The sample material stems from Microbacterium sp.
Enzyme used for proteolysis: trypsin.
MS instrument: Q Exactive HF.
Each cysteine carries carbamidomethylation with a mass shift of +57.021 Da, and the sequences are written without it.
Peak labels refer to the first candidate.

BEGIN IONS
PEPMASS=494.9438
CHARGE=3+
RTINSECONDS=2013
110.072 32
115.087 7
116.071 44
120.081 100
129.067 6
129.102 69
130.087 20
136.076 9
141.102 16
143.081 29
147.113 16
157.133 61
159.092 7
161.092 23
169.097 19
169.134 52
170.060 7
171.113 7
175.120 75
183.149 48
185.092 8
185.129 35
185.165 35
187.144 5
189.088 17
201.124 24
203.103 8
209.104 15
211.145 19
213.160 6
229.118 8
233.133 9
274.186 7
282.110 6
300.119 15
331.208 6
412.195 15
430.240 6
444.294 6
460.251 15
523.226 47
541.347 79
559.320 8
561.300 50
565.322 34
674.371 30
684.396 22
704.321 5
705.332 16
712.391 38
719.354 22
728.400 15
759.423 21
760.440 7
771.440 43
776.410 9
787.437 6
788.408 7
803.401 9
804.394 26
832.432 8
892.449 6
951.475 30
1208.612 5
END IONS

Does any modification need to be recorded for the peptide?
No, none to report.

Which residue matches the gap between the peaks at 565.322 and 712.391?
Observed 147.069, residue mass 147.068, matched to phenylalanine (F).

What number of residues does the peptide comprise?
The peptide is 13 residues long.

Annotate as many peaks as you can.
175.120 y1, 460.251 y4, 561.300 y5, 771.440 y7, 565.322 b5, 712.391 b6, 684.396 a6, 110.072 immonium H, 120.081 immonium F

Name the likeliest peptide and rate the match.
1) TRVHAFPLTGIDR (prob. 99%)

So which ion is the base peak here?
m/z 120.081: immonium F, the immonium ion of phenylalanine.

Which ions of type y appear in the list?
y1, y4, y5 and y7.

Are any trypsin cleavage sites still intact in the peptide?
Cleavage did not occur after R2; the total is 1.